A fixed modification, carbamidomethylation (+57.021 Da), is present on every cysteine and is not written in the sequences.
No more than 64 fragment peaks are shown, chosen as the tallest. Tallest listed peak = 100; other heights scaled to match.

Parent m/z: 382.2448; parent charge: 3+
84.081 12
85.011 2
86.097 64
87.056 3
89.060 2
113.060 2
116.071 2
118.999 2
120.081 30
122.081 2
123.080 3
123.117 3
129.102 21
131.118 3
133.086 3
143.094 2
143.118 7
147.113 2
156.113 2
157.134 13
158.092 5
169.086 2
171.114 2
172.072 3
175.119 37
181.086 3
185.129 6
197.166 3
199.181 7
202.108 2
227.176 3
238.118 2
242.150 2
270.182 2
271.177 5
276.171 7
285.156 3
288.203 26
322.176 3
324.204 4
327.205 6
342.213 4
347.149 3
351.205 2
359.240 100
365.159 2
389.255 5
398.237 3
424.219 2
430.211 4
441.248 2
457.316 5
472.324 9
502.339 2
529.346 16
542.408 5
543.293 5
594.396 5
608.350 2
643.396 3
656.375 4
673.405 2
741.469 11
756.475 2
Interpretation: FKLLNGLAIR 0.99
Mods: none
Elemental formula: C54H93N15O12
Monoisotopic mass: 1143.7128 Da
Share of listed intensity explained: 75%
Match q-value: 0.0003
Measured neutral mass: 1143.713 Da
Stretches of unproven order: F1-K2
Fragment annotation: [(84.081, "imm. K-NH3"), (86.097, "imm. L/I"), (87.056, "imm. N"), (120.081, "imm. F"), (143.118, "int(GL-CO)"), (157.134, "int(LA-CO)"), (158.092, "y1-NH3"), (171.114, "int(GL)"), (172.072, "int(NG)"), (175.119, "y1"), (185.129, "int(LA)"), (199.181, "int(LL-CO)"), (227.176, "int(LL)"), (242.150, "int(GLA)"), (271.177, "y2-NH3"), (276.171, "b2"), (285.156, "int(LNG)"), (288.203, "y2"), (342.213, "y3-NH3"), (359.240, "y3"), (389.255, "b3"), (398.237, "int(LLNG)"), (472.324, "y4"), (502.339, "b4"), (529.346, "y5"), (656.375, "b6-NH3"), (673.405, "b6"), (756.475, "y7")]

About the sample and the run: The study's record names Chlamydomonas reinhardtii and Saccharomyces cerevisiae. Sample conditions: material: cell lysate; medium: full medium with 2% glucose; extract: GFP-Trap co-immunoprecipitation, on-bead tryptic digest. Digested with trypsin. The mass spectrometer used for acquisition was Q Exactive HF. Fragments with a clear isotope pattern were recalculated as singly charged ions.